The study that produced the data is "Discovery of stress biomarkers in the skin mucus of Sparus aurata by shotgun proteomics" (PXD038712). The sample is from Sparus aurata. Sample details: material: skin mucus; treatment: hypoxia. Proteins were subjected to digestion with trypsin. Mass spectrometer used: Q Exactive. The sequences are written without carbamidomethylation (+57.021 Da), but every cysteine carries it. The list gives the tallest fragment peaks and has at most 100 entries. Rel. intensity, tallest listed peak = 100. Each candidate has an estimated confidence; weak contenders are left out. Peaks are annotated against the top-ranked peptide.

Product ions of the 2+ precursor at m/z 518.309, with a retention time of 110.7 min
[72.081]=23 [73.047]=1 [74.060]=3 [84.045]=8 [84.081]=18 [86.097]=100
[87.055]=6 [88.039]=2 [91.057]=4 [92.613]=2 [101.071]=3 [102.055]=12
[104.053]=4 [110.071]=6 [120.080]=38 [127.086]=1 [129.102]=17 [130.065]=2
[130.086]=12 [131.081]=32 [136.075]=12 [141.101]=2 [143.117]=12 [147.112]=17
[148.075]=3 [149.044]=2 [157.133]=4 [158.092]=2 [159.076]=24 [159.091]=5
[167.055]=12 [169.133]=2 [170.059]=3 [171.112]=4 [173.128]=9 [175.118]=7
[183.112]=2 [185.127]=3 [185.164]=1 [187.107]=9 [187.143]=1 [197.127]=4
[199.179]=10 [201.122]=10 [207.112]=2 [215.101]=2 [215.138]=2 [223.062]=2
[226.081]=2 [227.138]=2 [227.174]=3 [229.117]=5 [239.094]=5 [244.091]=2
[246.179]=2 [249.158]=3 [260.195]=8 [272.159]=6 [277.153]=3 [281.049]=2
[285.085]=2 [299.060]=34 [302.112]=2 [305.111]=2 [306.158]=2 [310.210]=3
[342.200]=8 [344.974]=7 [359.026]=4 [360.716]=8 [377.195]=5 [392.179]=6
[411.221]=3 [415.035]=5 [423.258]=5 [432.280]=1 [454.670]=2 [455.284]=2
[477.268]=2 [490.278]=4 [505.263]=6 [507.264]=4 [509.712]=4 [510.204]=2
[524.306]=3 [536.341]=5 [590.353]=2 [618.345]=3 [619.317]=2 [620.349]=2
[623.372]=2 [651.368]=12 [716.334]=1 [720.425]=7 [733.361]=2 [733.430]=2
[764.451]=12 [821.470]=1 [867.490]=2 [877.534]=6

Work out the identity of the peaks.
- 86.097: L/I immonium
- 131.081: a2+
- 159.076: b2+
- 84.081: K-NH3 immonium
- 129.102: y1-H2O+
- 147.112: y1+
- 651.368: y5+
- 764.451: y6+
- 130.086: y1-NH3+
- 136.075: Y immonium
- 342.200: int LLD
- 260.195: y2+
- 392.179: int DLY
- 272.159: b3+
- 877.534: y7+
- 505.263: int LDLY
- 536.341: y4+
- 423.258: y3+
- 88.039: D immonium
- 455.284: int LLDL

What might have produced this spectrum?
SALLDLYIK
Assignment confidence: 99%

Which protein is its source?
GCN1 activator of EIF2AK4 (GCN1, A0A671VTA2), residues 217 to 225.